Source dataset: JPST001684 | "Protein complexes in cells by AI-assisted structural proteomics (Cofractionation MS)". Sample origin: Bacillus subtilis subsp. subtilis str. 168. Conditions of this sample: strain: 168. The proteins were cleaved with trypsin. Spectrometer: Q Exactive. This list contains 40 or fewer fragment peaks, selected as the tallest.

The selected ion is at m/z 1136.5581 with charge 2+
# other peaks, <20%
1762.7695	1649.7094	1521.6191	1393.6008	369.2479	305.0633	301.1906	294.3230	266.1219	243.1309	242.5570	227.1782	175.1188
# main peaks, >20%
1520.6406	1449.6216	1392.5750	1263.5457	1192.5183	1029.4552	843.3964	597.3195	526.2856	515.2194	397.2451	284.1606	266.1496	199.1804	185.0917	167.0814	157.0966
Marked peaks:
266.15,PSV-H2O internal
1449.62,y14
284.16,PSV internal
1192.52,y11
1029.46,y10
1263.55,y12
515.22,y5
185.09,PS internal
199.18,a2
1520.64,y15
526.29,PSVLE internal
843.40,y8
167.08,PS-H2O internal
397.25,IPSV internal
157.10,PS-CO internal
1392.58,y13
597.32,PSVLEA internal
1649.71,y16
227.18,b2
1762.77,y17
175.12,y1
243.13,LE internal
Best candidate: LIPSVLEAGEAYGETNIGN(-17.03)GER (prob. 70%) or anything else (prob. 30%)
Neutral mass: 2271.102 Da